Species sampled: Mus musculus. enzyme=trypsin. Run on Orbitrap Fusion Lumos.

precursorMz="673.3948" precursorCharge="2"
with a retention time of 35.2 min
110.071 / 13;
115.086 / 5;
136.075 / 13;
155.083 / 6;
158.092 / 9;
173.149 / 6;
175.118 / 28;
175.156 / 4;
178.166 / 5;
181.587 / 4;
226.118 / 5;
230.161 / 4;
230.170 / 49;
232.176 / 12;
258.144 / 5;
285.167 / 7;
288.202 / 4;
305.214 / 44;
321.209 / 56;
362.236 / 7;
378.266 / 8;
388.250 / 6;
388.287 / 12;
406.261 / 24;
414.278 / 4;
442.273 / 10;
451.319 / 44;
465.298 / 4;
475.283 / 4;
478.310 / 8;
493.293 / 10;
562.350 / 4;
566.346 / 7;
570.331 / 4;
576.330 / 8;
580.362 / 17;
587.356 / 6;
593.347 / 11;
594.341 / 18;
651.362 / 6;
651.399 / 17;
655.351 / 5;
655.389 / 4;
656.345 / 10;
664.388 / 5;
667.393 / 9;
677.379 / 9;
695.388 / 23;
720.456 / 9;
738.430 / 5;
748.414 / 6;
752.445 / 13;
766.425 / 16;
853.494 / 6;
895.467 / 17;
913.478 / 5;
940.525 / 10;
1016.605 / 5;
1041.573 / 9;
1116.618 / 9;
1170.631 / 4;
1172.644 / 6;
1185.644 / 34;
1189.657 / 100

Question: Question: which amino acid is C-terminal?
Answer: K (lysine).

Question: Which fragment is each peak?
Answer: 305.21 (tag ion) | 378.27 (a_1) | 406.26 (b_1) | 451.32 (y_1) | 465.30 (a_2) | 475.28 (b_2-H2O) | 493.29 (b_2) | 562.35 (y_2-H2O) | 566.35 (a_3) | 576.33 (b_3-H2O) | 580.36 (y_2) | 594.34 (b_3) | 651.40 (y_3) | 664.39 (p-H2O++) | 667.39 (a_4) | 677.38 (b_4-H2O) | 695.39 (b_4) | 738.43 (a_5) | 748.41 (b_5-H2O) | 752.45 (y_4) | 766.43 (b_5) | 853.49 (y_5) | 895.47 (b_6) | 940.53 (y_6)

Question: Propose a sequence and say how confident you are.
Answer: (tmtpro)-TSTTAEK(tmtpro) [99%]

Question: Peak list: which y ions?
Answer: y1, y2, y3, y4, y5 and y6.

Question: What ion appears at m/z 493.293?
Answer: m/z 493.293 is labelled b_2, which refers to the first 2 residues (TS), charge 1+.